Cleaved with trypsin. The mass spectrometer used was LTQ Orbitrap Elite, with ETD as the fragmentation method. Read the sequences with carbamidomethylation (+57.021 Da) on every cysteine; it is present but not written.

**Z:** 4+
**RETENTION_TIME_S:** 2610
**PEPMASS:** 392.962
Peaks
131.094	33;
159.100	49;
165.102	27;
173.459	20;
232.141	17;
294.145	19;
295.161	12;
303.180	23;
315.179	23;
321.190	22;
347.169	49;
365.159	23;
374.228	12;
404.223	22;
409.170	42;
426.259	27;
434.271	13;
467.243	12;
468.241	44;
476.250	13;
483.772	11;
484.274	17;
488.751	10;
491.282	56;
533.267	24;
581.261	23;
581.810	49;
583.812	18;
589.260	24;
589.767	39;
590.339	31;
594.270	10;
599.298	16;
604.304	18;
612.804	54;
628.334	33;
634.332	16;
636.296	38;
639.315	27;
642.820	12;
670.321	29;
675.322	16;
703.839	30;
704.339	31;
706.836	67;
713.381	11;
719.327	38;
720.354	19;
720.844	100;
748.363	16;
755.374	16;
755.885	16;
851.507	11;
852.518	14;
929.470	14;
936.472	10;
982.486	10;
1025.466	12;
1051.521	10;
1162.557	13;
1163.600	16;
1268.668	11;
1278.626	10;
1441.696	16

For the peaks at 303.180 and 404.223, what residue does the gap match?
The gap equals 101.043 and corresponds to threonine (T), which has a residue mass of 101.048.

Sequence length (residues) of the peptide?
14 amino acid residues.

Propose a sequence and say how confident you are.
ERTEADLPKPTSPK
Conf.: 0.99

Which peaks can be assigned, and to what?
z1 131.094 | z3 315.179 | z6++ 321.190 | z8 851.507 | z8++ 426.259 | z9++ 483.772 | z11++ 583.812 | z12++ 634.332 | c2 303.180 | c3 404.223 | c4 533.267 | c5 604.304 | c6 719.327 | c8 929.470 | c11++ 628.334 | z8+H 852.518 | z12+H 1268.668

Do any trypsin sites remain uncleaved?
No cut occurred after R2, so the count is 1.